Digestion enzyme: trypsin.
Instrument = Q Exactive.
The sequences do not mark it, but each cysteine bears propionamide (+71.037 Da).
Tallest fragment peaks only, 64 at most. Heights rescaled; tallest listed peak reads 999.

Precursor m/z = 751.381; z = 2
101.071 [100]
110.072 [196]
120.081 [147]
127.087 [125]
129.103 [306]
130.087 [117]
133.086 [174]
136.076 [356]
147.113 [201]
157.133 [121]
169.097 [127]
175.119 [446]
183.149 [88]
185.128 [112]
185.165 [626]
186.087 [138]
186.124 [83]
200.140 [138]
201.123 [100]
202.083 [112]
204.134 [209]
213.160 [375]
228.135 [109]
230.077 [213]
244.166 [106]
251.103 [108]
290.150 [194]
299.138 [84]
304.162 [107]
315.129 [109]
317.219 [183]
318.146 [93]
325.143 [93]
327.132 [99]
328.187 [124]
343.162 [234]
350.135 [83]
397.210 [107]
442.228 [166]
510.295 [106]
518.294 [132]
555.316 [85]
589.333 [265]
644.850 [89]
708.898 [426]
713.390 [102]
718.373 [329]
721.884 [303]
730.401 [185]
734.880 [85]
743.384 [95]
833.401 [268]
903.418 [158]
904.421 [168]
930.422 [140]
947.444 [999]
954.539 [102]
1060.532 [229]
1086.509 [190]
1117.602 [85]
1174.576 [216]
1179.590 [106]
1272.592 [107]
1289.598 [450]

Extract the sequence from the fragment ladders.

The precursor at m/z 751.381 with charge 2+ has a neutral mass of 1500.747 Da.

y series, read from the C-terminus, starting from water plus a proton (19.018):
y1 175.119: +156.101 = R
y2 304.162: +129.043 = E
y4 518.294: +214.132 = a gap that may be L/I + T (this step gives no order)
y5 589.333: +71.039 = A
y6 718.373: +129.040 = E
y7 833.401: +115.028 = D
y8 947.444: +114.043 = N
y9 1060.532: +113.088 = L/I
y10 1174.576: +114.044 = N
y11 1289.598: +115.022 = D
Step from the last y ion to MH+: 212.16 = a gap that may be L/I + V (this step gives no order)

b series read N-terminus first; origin at a proton (1.007):
b2 213.160: +212.153 = a gap that may be L/I + V (this step gives no order)
b3 328.187: +115.027 = D
b4 442.228: +114.041 = N
b5 555.316: +113.088 = L/I

The steps fix {212.153}DNLNDEA{214.132}ER, where a mass stands for residues that they leave open. I and L are not distinguished.

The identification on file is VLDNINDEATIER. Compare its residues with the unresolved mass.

- VL: calculated 212.152, observed 212.153
- TI: calculated 214.132, observed 214.132
Whole peptide: calculated 1500.742 Da, measured 1500.747.

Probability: 0.99
Fragment annotation: 175.119 (y(1)); 185.165 (a(2)); 200.140 (int(NI-CO)); 202.083 (int(DN-CO)); 213.160 (b(2)); 228.135 (int(NI)); 230.077 (int(DN)); 304.162 (y(2)); 328.187 (b(3)); 343.162 (int(LDN)); 442.228 (b(4)); 518.294 (y(4)); 555.316 (b(5)); 589.333 (y(5)); 718.373 (y(6)); 833.401 (y(7)); 930.422 (y(8)-NH3); 947.444 (y(8)); 1060.532 (y(9)); 1174.576 (y(10)); 1289.598 (y(11))